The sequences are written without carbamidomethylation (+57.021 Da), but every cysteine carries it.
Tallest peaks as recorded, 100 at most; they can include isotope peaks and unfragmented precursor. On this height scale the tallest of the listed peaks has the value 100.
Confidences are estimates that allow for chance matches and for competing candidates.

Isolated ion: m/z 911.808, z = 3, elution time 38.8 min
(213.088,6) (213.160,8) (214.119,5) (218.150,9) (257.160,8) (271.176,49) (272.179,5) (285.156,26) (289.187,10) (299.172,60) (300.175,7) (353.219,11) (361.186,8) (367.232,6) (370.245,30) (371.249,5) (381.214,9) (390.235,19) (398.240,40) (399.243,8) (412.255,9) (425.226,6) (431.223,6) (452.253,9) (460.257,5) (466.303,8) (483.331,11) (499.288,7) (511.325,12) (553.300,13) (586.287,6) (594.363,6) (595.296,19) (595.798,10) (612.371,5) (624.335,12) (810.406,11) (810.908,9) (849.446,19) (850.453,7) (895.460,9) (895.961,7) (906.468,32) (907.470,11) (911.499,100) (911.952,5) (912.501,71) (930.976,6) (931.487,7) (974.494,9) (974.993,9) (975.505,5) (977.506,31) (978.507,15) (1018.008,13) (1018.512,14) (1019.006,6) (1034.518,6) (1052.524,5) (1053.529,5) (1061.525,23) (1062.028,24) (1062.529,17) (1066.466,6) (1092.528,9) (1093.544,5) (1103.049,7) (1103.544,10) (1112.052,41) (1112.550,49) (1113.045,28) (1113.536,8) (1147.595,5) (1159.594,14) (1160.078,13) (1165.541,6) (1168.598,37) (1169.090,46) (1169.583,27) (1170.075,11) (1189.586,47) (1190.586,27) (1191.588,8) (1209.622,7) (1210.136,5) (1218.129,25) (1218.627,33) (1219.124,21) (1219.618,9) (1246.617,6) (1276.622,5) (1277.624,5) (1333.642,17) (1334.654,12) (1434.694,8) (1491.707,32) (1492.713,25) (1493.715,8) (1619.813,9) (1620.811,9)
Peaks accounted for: 218.15 y_2+ +AK, 289.19 y_3+ +A, 390.24 y_4+ +T, 553.30 y_5+ +Y, 624.34 y_6+ +A, 849.45 y_8+ +PQ, 425.23 y_8++, 906.47 y_9+ +G, 977.51 y_10+ +A, 1092.53 y_11+ +D, 1189.59 y_12+ +P, 595.30 y_12++, 1276.62 y_13+ +S, 1333.64 y_14+ +G, 1434.69 y_15+ +T, 1491.71 y_16+ +G, 1619.81 y_17+ +K, 810.41 y_17++, 895.46 y_19++ +GL, 930.98 y_20++ +A, 974.49 y_21++ +S, 1018.01 y_22++ +S, 1061.53 y_23++ +S, 1112.05 y_24++ +T, 1168.60 y_25++ +L, 1218.13 y_26++ +V, 299.17 b_4+, 398.24 b_5+ +V, 511.33 b_6+ +L, 612.37 b_7+ +T, 271.18 y_3-H2O+, 586.29 y_12-H2O++, 1052.52 y_23-H2O++, 1103.05 y_24-H2O++, 1159.59 y_25-H2O++, 1160.08 y_25-NH3++, 1209.62 y_26-NH3++, 594.36 b_7-H2O+, 370.25 a_5+, 483.33 a_6+, 213.09 int PD, 213.16 int IV, 272.18 y_3-H2O+ M+1, 300.18 b_4+ M+1, 371.25 a_5+ M+1, 399.24 b_5+ M+1, 595.80 y_12++ M+1, 810.91 y_17++ M+1, 850.45 y_8+ M+1, 895.96 y_19++ M+1, 907.47 y_9+ M+1, 974.99 y_21++ M+1, 978.51 y_10+ M+1, 1018.51 y_22++ M+1, 1019.01 y_22++ M+2, 1062.03 y_23++ M+1, 1062.53 y_23++ M+2, 1103.54 y_24-H2O++ M+1, 1112.55 y_24++ M+1, 1113.05 y_24++ M+2, 1169.09 y_25++ M+1, 1169.58 y_25++ M+2, 1170.08 y_25++ M+3, 1190.59 y_12+ M+1, 1191.59 y_12+ M+2, 1218.63 y_26++ M+1, 1219.12 y_26++ M+2, 1219.62 y_26++ M+3, 1277.62 y_13+ M+1, 1334.65 y_14+ M+1, 1492.71 y_16+ M+1, 1493.72 y_16+ M+2, 1620.81 y_17+ M+1
Putative peptide: GGAIVLTSSSAGLKGTGSPDAGPQAYTAAK (0.99)
Chemical formula: C117H193N33O42
Calculated mass: 2732.3981 Da
Bonds covered: 23 of 29
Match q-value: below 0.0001
Neutral mass: 2732.402 Da
Order not fixed by the main ion series: G1-I4, G12-L13, P23-Q24, A29-K30

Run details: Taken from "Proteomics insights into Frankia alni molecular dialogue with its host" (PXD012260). The sample was sourced from Frankia alni ACN14a. Conditions of this sample: strain: ACN14a. The digestion used trypsin. Instrument = Q Exactive.